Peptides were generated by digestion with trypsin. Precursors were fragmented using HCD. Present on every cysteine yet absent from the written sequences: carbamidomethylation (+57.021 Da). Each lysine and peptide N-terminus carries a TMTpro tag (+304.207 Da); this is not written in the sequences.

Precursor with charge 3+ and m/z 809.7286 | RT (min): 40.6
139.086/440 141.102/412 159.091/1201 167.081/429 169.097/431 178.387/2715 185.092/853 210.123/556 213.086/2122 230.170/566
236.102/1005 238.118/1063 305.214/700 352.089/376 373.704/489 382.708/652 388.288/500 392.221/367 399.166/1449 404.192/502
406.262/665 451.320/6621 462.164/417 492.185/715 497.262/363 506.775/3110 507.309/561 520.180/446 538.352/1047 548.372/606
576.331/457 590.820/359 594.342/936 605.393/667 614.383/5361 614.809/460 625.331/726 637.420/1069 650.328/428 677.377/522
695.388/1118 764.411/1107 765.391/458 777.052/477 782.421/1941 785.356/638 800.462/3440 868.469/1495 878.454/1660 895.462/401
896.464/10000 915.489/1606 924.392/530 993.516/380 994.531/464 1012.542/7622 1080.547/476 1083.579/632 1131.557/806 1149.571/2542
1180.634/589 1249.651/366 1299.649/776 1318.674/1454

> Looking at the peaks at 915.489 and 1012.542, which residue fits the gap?
Taking the difference yields 97.053, in agreement with proline (P), residue mass 97.053.

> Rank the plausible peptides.
TTSTSNPSS[+79.9663]PAPDWYK (confidence 98%)

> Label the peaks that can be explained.
| m/z | ion |
|---|---|
| 451.320 | y1 |
| 614.383 | y2 |
| 800.462 | y3 |
| 915.489 | y4 |
| 1012.542 | y5 |
| 506.775 | y5++ |
| 1083.579 | y6 |
| 1180.634 | y7 |
| 590.820 | y7++ |
| 406.262 | b1 |
| 507.309 | b2 |
| 594.342 | b3 |
| 695.388 | b4 |
| 782.421 | b5 |
| 896.464 | b6 |
| 993.516 | b7 |
| 1080.547 | b8 |
| 392.221 | y3-NH3++ |
| 994.531 | y5-H2O |
| 1249.651 | y8-H3PO4 |
| 625.331 | y8-H3PO4++ |
| 576.331 | b3-H2O |
| 677.377 | b4-H2O |
| 764.411 | b5-H2O |
| 878.454 | b6-H2O |
| 1149.571 | b9-H3PO4 |
| 868.469 | a6 |
| 141.102 | int PA-CO |
| 167.081 | int PS-H2O |
| 169.097 | int PA |
| 185.092 | int PS |
| 213.086 | int PD |
| 352.089 | int PSS[+79.9663] |
| 399.166 | int PDW |
| 520.180 | int PSS[+79.9663]PA |
| 159.091 | immonium W |
| 305.214 | cleaved tag |

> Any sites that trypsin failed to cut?
None were missed.

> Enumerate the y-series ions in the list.
y1, y2, y3, y4, y5, y6 and y7.